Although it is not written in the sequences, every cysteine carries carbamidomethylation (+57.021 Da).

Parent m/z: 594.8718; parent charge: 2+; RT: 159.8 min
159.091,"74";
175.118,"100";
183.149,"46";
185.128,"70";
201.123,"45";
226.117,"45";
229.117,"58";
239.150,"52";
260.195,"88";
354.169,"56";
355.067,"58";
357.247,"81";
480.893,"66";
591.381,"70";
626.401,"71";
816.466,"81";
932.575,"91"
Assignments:
y2 +LK: 260.195
y5 +FAL: 591.381
y8 +DII: 932.575
b7: 816.466
b2-H2O: 239.150
Proposed sequence: KQDIIFALLK, probability 0.90
PTMs: none
Formula: C57H97N13O14
Theoretical neutral mass: 1187.7278 Da
Precursor error: +1.1 ppm
Intensity explained: 33%
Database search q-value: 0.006
Organism: Pseudomonas aeruginosa
Order not fixed by the main ion series: K1-Q2, D3-I5, F6-A7, L9-K10

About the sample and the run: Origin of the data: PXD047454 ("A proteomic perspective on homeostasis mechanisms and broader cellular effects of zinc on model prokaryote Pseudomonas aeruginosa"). The sample comes from Pseudomonas aeruginosa PAO1. The sample: material: cells; medium: M9 minimal medium; time: 16 h (mid-log phase). Proteins were proteolysed with trypsin. Mass spectrometer used: Q Exactive.